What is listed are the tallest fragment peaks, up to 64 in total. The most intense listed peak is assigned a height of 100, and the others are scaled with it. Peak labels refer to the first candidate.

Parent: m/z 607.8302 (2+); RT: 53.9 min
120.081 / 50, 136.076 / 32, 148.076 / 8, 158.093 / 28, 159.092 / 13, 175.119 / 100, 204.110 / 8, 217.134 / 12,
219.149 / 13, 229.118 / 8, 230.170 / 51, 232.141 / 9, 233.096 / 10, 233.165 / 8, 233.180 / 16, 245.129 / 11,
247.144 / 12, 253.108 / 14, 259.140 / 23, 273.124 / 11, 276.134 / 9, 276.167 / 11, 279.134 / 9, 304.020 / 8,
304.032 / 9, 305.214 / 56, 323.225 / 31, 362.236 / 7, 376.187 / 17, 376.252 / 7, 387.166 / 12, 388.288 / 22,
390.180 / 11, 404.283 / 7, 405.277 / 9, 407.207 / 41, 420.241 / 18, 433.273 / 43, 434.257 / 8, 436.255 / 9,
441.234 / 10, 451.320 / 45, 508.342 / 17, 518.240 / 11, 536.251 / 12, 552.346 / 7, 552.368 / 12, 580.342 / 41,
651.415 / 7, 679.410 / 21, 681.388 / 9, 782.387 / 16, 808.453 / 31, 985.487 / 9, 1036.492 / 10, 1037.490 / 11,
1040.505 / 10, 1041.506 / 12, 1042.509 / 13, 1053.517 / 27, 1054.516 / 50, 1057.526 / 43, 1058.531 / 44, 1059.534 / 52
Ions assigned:
  175.119 y1 +R
  276.167 y2 +T
  407.207 y3 +M
  536.251 y4 +E
  782.387 y6 +FV
  433.273 b1 +[+304.2071]-Q
  580.342 b2 +F
  679.410 b3 +V
  808.453 b4 +E
  158.093 y1-NH3
  259.140 y2-NH3
  390.180 y3-NH3
  518.240 y4-H2O
  405.277 a1
  552.346 a2
  651.415 a3
  376.187 internal-FVE
  120.081 imm(F)
  305.214 cleaved tag
ID: [+304.2071]-QFVEMTR 0.99
Elemental formula: C47[13C]7H88N12[15N]2O15S | Monoisotopic mass: 1213.6450 Da | Matched intensity: 41% | Bond coverage: 6 of 6 | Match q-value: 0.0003 | Source protein: Coatomer subunit delta (Arcn1, Q66H80) | Taxon: Rattus norvegicus | Order taken from the database: none

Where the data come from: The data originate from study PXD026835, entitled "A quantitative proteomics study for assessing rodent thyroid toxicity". Species of origin: Rattus norvegicus. The sample: strain: Wistar (RjHan:WI), male; material: liver; fraction: 1. Cleavage enzyme: trypsin. Acquired on Q Exactive HF with HCD.